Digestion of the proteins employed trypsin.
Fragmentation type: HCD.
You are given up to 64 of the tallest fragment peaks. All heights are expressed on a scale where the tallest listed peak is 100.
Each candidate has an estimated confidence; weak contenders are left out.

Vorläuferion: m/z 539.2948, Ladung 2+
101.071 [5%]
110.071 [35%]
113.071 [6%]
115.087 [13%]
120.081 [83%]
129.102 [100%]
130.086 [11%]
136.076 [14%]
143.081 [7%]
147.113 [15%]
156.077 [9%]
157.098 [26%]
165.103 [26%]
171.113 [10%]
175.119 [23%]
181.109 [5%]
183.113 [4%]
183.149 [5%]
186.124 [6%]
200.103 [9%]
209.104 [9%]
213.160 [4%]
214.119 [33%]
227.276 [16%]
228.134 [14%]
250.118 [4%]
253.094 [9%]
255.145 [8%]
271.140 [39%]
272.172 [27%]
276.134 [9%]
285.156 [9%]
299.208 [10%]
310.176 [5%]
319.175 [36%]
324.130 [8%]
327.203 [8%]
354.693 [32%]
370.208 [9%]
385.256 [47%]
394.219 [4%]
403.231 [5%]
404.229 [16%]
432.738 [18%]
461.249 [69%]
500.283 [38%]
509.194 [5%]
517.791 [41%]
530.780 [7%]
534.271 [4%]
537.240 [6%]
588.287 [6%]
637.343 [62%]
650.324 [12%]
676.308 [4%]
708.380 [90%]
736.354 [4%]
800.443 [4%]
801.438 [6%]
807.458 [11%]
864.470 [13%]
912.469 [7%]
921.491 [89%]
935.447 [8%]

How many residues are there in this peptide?
10 amino acid residues.

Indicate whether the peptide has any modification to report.
Yes, the peptide bears carbamylation on the N-terminus.

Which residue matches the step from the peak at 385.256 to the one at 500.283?
The interval measures 115.027 and matches aspartate (D), residue mass 115.027.

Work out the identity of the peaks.
ion	m/z
imm(H)	110.071
a1	129.102
b1	157.098
int. VA	171.113
y1	175.119
int. AH-CO	181.109
a2	186.124
int. AH	209.104
b2	214.119
int. GVA	228.134
int. HD	253.094
y2-NH3	255.145
b3	271.140
y2	272.172
int. GGVA	285.156
y5^2+	319.175
int. AHD	324.130
y6^2+	354.693
b4	370.208
y3	385.256
y7^2+	404.229
y8^2+	432.738
y9^2+	461.249
y4	500.283
precursor-NH3^2+	530.780
y5	637.343
y6	708.380
y8	864.470
y9	921.491

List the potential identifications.
(+43.01)-IGGVAHDLPR
Confidence: good, 90%

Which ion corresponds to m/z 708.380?
Ion y6 is the peak at m/z 708.380: the last 6 residues (AHDLPR), charge 1+.